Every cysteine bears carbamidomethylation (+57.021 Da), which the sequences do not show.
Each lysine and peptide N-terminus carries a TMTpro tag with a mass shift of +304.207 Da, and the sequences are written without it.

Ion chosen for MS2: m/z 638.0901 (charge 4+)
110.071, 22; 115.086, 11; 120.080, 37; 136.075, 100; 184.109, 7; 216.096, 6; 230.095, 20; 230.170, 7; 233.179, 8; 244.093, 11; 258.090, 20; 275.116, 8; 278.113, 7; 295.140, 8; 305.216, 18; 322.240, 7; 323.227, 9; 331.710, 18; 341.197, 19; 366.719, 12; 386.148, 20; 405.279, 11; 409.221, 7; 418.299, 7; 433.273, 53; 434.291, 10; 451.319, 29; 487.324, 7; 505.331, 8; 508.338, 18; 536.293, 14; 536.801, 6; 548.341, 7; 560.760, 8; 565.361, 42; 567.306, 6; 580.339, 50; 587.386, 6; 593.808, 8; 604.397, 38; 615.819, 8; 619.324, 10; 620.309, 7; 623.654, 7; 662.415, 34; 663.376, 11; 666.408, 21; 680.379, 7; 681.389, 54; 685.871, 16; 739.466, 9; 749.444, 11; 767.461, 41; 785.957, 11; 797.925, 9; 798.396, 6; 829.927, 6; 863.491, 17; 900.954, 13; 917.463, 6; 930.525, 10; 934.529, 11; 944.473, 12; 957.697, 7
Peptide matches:
#1 QFTPCQLLADHANSPNK [99%]
Formula: C99[13C]14H179N27[15N]4O33S
Precursor error: -1.6 ppm
Matched intensity: 56%
Neutral mass: 2548.331 Da
Ion assignments:
y1: 451.319
y2: 565.361
y3: 662.415
y3++: 331.710
y4: 749.444
y5: 863.491
y6: 934.529
y7++: 536.293
y8++: 593.808
y10++: 685.871
y14+++: 623.654
b1: 433.273
b2: 580.339
b3: 681.389
b13++: 900.954
b14++: 944.473
y1-NH3: 434.291
y2-NH3: 548.341
y4-NH3++: 366.719
y12-NH3++: 797.925
b3-H2O: 663.376
a1: 405.279
internal-PC-CO: 230.095
internal-PC: 258.090
internal-PCQ: 386.148
immonium H: 110.071
immonium F: 120.080
cleaved tag: 305.216
Apparently also in the isolation window: ISVYYNEATGGK/3 at m/z 637.35, with b2 505.331, y2 508.338, b3 604.397, y4 666.408, b4 767.461, b5 930.525

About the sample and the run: Biological source: Homo sapiens. Conditions of this sample: run type: fraction series; material: spinal cord tissue; extract: high-pH reversed-phase peptide fraction; fraction: 05. Proteins were proteolysed with trypsin. Setup: Orbitrap Astral, HCD.